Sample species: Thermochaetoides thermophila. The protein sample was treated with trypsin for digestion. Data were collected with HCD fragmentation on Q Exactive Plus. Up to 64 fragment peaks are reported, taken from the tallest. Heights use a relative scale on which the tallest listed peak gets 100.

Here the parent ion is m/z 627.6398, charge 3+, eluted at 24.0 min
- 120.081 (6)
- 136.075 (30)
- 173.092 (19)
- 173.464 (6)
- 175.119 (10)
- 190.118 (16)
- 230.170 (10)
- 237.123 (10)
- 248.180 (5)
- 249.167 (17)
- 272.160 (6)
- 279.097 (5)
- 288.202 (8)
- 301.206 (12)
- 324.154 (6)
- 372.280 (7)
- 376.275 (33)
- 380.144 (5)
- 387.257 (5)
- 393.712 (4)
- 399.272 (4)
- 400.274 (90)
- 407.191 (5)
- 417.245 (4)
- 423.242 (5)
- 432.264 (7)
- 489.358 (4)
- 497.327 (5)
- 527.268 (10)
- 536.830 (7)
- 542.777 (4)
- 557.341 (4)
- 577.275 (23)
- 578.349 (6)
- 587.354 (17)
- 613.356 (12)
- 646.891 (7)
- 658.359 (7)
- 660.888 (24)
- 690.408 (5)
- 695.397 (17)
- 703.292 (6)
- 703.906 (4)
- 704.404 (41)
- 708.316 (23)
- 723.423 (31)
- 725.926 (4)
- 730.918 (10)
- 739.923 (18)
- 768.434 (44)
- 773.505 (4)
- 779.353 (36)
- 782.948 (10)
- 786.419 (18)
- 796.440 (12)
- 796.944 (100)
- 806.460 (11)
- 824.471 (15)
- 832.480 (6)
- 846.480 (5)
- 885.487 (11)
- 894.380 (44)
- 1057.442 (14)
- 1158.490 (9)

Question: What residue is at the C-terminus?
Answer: Arginine, written R.

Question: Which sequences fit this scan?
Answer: (tmt)-AVPPETYDAMC(cam)ELR - confident

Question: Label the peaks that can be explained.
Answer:
175.119 y1+
288.202 y2+
417.245 y3+
577.275 y4+
708.316 y5+
779.353 y6+
894.380 y7+
1057.442 y8+
1158.490 y9+
301.206 b1+
400.274 b2+
497.327 b3+
723.423 b5+
824.471 b6+
806.460 b6-H2O+
372.280 a2+
324.154 PPE internal
380.144 TYD internal
703.292 PPETYD internal
136.075 imm(Y)
230.170 tag ion

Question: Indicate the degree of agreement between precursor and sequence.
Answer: -1.9 ppm, based on a calculated m/z of 627.6410.